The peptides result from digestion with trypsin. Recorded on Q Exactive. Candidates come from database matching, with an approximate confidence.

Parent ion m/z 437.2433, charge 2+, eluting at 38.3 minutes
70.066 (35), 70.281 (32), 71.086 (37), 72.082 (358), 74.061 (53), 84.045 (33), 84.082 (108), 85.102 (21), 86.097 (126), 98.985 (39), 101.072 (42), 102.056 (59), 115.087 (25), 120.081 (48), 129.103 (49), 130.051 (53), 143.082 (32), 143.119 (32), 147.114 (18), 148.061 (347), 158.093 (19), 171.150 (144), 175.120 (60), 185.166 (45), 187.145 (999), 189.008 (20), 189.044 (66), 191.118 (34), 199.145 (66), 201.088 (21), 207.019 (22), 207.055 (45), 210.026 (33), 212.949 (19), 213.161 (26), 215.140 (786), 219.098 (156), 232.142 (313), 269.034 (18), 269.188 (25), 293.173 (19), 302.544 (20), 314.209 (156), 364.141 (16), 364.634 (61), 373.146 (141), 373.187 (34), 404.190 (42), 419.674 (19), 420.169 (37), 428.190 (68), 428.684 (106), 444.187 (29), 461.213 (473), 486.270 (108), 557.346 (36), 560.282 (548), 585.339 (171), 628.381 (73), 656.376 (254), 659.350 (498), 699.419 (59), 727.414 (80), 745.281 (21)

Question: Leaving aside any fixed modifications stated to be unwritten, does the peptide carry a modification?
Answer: No modifications to list.

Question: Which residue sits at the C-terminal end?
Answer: That is arginine (R).

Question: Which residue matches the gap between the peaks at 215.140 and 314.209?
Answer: The interval measures 99.069 and matches valine (V), residue mass 99.068.

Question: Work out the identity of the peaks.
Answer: 175.120 is y1+ +R, 232.142 is y2+ +G, 404.190 is y4+ +GD, 461.213 is y5+ +G, 560.282 is y6+ +V, 659.350 is y7+ +V, 215.140 is b2+ +TL, 314.209 is b3+ +V, 158.093 is y1-NH3+, 444.187 is y5-NH3+, 74.061 is a1+, 187.145 is a2+, 171.150 is internal-VV-CO, 185.166 is internal-LV-CO, 199.145 is internal-VV, 213.161 is internal-LV, 72.082 is immonium V, 86.097 is immonium L/I

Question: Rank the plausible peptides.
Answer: TLVVGGDGR (99%)
Probable second peptide in the scan: RTDLVAAE [z=2] - 148.061 is y1+, 219.098 is y2+, 373.187 is b3+, 486.270 is b4+, 585.339 is b5+, 656.376 is b6+, 727.414 is b7+